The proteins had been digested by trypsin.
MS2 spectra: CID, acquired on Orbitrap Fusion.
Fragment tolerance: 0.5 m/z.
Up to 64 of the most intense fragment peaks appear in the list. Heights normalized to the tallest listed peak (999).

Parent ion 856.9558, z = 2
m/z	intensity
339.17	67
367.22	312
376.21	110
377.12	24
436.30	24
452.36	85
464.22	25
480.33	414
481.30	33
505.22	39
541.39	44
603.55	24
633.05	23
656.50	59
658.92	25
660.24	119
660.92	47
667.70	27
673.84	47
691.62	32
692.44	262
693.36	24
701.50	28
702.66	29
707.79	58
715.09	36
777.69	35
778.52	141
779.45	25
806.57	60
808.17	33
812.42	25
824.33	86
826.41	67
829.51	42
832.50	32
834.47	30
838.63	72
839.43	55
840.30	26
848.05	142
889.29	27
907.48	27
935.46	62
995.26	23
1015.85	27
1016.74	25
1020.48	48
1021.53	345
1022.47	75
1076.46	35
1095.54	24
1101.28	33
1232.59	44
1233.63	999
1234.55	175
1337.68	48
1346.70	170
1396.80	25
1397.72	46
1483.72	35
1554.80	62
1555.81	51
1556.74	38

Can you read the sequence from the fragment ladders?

The precursor ion at m/z 856.9558 carries charge 2+, so its neutral mass is 1711.897 Da.

For the y series, read from the C-terminus and start from water plus a proton (19.018):
y1 376.21: +357.19 = K(+229.16)
y2 505.22: +129.01 = E
y4 778.52: +273.30 = a gap that fits C(+57.02) + L/I, or S + W (order open)
y6 1021.53: +243.01 = a gap that fits D + Q, or E + N, or G + W, or R + S (order open)
y8 1233.63: +212.10 = a gap that fits D + P, or L/I + V (order open)
y9 1346.70: +113.07 = L/I
Subtracting the last y ion from MH+: 366.20 = H with the terminal +229.16

Start at 1.007 (a proton) and follow the b series from the N-terminus:
b1 367.22: +366.21 = H with the terminal +229.16
b2 480.33: +113.11 = L/I
b4 692.44: +212.11 = a gap that fits D + P, or L/I + V (order open)
b5 806.57: +114.13 = N
b6 935.46: +128.89 = E
b7 1095.54: +160.08 = C(+57.02)
b9 1337.68: +242.14 = a gap that fits E + L/I, or N + Q (order open)
Whole peptide (MH+, less water) minus the last b ion: 357.21 = K(+229.16)

Between the cleavages of b 1095.54 and y 505.22, by the precursor mass: 113.15 = L/I

Result: (tmt)-HL[gap 212.11]NEC(cam)LEK(tmt), incomplete where a mass is shown. Leu and Ile weigh the same, so both are written L.

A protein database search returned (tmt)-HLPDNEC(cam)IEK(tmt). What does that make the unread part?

212.11 Da is PD, whose residues add up to 212.080.
Peptide mass: 1711.897 Da (calculated).

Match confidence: firm
Assigned peaks: 376.21 y1; 505.22 y2; 778.52 y4; 1021.53 y6; 1233.63 y8; 1346.70 y9; 673.84 y9^2; 367.22 b1; 480.33 b2; 692.44 b4; 806.57 b5; 935.46 b6; 1095.54 b7; 1337.68 b9; 660.24 b9-H2O^2; 339.17 a1; 452.36 a2; 848.05 p-H2O^2; 377.12 y1 iso1; 481.30 b2 iso1; 693.36 b4 iso1; 779.45 y4 iso1; 1022.47 y6 iso1; 1234.55 y8 iso1